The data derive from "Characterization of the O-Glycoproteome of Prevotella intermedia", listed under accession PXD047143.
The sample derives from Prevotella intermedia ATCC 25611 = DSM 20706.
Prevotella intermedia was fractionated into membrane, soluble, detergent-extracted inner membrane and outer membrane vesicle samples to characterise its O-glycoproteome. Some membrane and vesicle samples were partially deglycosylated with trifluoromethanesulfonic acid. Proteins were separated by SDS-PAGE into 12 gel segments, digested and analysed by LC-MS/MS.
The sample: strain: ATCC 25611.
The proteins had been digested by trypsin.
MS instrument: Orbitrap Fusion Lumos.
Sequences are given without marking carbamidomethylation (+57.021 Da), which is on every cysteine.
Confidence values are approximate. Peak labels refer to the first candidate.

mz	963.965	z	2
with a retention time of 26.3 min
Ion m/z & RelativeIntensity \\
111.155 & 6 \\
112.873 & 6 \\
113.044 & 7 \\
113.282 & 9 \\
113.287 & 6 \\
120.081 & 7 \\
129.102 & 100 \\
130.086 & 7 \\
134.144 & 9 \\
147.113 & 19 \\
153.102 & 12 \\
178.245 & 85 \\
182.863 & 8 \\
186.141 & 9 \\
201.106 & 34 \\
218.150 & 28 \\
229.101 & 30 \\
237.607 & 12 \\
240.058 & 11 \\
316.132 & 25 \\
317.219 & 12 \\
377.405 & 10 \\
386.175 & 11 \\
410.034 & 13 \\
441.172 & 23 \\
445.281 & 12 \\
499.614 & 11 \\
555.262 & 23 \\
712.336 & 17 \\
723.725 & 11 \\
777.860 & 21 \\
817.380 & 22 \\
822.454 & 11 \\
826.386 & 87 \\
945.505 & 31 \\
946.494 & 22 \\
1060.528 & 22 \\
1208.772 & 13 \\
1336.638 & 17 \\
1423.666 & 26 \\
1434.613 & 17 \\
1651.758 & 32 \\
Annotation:
y1 +K: 147.113
y2 +A: 218.150
y3 +V: 317.219
y4 +Q: 445.281
y8: 945.505
y9 +D: 1060.528
y11 +FE: 1336.638
y12 +S: 1423.666
y12++: 712.336
y13++ +M: 777.860
y14 +P: 1651.758
y14++: 826.386
y1-H2O: 129.102
y1-NH3: 130.086
y14-H2O++: 817.380
internal PM-CO: 201.106
internal PM: 229.101
internal PMS: 316.132
immonium F: 120.081
Peptide candidates:
1. FKPMSFEDEENKQVAK, 99%
Matched intensity: 61%; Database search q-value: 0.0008; Observed mass: 1925.915 Da; Order not shown by the fragments: F1-K2, F6-E7, E9-K12